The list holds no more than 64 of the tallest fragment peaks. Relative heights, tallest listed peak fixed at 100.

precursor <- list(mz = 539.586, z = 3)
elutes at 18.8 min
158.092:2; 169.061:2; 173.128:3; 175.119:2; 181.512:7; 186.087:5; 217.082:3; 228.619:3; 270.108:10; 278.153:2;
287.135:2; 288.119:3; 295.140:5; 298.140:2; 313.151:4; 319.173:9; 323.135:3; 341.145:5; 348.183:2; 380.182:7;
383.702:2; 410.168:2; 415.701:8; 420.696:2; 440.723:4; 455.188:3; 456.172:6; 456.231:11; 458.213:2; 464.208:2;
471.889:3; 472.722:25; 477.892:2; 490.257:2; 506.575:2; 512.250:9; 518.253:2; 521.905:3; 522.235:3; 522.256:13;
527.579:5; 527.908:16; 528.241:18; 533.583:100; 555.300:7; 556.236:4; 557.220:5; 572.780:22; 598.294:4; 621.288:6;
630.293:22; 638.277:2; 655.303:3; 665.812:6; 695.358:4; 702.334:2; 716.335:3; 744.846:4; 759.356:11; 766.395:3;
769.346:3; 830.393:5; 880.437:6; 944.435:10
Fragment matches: y1 +R at 175.12 | y3 +GS at 319.17 | y4 +H at 456.23 | y4²⁺ at 228.62 | y5 +V at 555.30 | y5²⁺ at 278.15 | y6 +M(ox) at 702.33 | y7 +G at 759.36 | y7²⁺ at 380.18 | y8 +A at 830.39 | y8²⁺ at 415.70 | y9 +N at 944.44 | y9²⁺ at 472.72 | y10²⁺ +V at 522.26 | y11²⁺ +T at 572.78 | y12²⁺ +D at 630.29 | y13²⁺ +A at 665.81 | y14²⁺ +T at 716.34 | y14³⁺ at 477.89 | y15²⁺ +G at 744.85 | b2 +QG at 186.09 | b3 +T at 287.14 | y7-CH4SO at 695.36 | y7-CH4SO²⁺ at 348.18 | y8-CH4SO at 766.40 | y8-CH4SO²⁺ at 383.70 | y9-CH4SO at 880.44 | y9-CH4SO²⁺ at 440.72 | y9-NH3²⁺ at 464.21 | y10-CH4SO²⁺ at 490.26 | y12-CH4SO²⁺ at 598.29 | y12-H2O²⁺ at 621.29 | b2-NH3 at 169.06 | b3-NH3 at 270.11 | b4-NH3 at 341.15 | b5-H2O at 455.19 | b5-NH3 at 456.17 | b6-H2O at 556.24 | b6-NH3 at 557.22 | b7-H2O at 655.30 | b8-H2O at 769.35 | a2 at 158.09 | precursor-CH4SO³⁺ at 518.25 | precursor-H2O³⁺ at 533.58 | int DT at 217.08 | int TAD at 288.12
Best hit: QGTADTVNAGM(ox)VHGSR
Probability: 0.99
Theoretical neutral mass: 1615.7373 Da | Matched intensity: 80% | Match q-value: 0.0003 | Protein's organism: Chlamydomonas reinhardtii | Residues whose order the peaks leave open: G14-S15

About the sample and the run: The sample was sourced from Chlamydomonas reinhardtii. The peptides come from proteins digested with trypsin. These spectra were measured on Orbitrap Eclipse.